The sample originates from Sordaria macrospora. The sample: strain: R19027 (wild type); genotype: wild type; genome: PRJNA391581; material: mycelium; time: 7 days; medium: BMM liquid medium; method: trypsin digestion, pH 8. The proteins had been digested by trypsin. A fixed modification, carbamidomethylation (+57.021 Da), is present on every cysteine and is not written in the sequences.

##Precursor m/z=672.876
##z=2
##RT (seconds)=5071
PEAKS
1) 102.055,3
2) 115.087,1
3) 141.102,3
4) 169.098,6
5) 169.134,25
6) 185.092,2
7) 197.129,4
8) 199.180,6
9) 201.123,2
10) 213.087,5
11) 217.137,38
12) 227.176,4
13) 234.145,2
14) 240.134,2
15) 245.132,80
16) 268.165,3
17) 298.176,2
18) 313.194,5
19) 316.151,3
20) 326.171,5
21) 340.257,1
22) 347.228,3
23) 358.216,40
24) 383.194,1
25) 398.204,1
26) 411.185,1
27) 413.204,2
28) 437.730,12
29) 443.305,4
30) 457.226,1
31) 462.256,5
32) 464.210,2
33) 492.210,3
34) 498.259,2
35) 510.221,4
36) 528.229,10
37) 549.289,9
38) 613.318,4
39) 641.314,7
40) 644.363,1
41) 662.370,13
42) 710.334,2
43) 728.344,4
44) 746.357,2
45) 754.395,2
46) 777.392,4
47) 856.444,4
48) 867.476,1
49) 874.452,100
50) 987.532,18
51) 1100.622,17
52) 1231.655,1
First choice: LMLLPDISDLSK
P(correct): 0.99
Mods: none | Intensity explained: 82% | Bond coverage: 10 of 11 | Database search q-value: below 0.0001 | Protein: Dipeptidyl-peptidase V (SMACR_04565, A0A8S9A5Q7) | Location: 338-349 | Taxon: Sordaria macrospora | Stretches of unproven order: S11-K12
Ion assignments:
185.092  internal PD-CO
199.180  internal LL-CO
201.123  internal IS
213.087  internal PD
217.137  a2
227.176  internal LL
234.145  y2
245.132  b2
316.151  internal DIS
326.171  internal LPD
347.228  y3
358.216  b3
413.204  internal PDIS
437.730  y8²⁺
462.256  y4
528.229  internal PDISD
549.289  y5
641.314  internal PDISDL
644.363  y6-H2O
662.370  y6
777.392  y7
856.444  y8-H2O
874.452  y8
987.532  y9
1100.622  y10
1231.655  y11